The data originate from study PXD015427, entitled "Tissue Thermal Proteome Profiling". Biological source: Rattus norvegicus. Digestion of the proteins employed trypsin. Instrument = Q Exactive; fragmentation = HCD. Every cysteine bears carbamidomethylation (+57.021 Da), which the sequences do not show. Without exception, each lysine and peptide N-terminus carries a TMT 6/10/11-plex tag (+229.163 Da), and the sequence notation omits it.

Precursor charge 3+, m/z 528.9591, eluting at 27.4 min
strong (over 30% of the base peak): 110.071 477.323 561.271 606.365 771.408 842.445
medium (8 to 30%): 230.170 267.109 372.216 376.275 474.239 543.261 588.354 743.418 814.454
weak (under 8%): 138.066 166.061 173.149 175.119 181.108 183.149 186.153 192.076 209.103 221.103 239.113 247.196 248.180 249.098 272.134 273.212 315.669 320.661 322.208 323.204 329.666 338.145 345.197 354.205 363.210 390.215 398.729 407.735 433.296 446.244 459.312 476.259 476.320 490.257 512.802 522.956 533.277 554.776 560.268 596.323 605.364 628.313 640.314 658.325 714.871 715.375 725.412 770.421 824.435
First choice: DESPLAHETK - 99%
PTMs: only the fixed ones; Elemental formula: C63[13C]8H115N15[15N]2O23; Error: -0.4 ppm; Explained intensity: 90%; Cleavages seen: 9 of 9; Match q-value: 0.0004; Protein match: Paracaspase (Malt1, D4A980); Location: 272-281; Species: Rattus norvegicus
Labelled peaks: 110.07 imm(H), 561.27 b(3), 477.32 y(2), 606.37 y(3), 771.41 b(5), 842.45 b(6), 743.42 y(4), 372.22 y(4)++, 230.17 cleaved tag, 814.45 y(5), 376.28 y(1), 474.24 b(2), 543.26 b(3)-H2O, 588.35 y(3)-H2O, 267.11 int(HE), 345.20 b(1), 209.10 int(AH), 239.11 int(HE-CO), 658.33 b(4), 363.21 y(4)-H2O++, 181.11 int(AH-CO), 533.28 a(3), 554.78 b(8)++, 249.10 int(HE-H2O), 490.26 b(7)++, 446.24 a(2), 640.31 b(4)-H2O, 459.31 y(2)-H2O, 407.74 y(5)++, 338.15 int(AHE), 522.96 parent-H2O+++, 512.80 y(7)++, 824.44 b(6)-H2O, 398.73 y(5)-H2O++, 725.41 y(4)-H2O